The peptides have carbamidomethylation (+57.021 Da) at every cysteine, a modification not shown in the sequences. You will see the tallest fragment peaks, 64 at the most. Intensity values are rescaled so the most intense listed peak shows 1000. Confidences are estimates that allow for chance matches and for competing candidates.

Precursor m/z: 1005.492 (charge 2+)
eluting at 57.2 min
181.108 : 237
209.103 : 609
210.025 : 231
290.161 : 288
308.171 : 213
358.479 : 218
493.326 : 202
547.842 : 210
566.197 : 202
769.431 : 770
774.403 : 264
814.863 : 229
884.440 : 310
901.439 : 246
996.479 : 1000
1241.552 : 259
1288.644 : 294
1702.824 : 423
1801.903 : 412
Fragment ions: 769.431 -> y6, 1288.644 -> y11, 1702.824 -> y15, 1801.903 -> y16 +V, 901.439 -> y16++, 209.103 -> b2 +HA, 308.171 -> b3 +V, 1241.552 -> b12, 290.161 -> b3-H2O, 181.108 -> a2, 996.479 -> precursor-H2O++
Potential peptides:
- HAVGNNEFGTVDHERLSK, 60%
Measured neutral mass: 2008.969 Da

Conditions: Species listed for the study: Homo sapiens and Mus musculus. Proteolytic enzyme: trypsin. MS instrument: Q Exactive.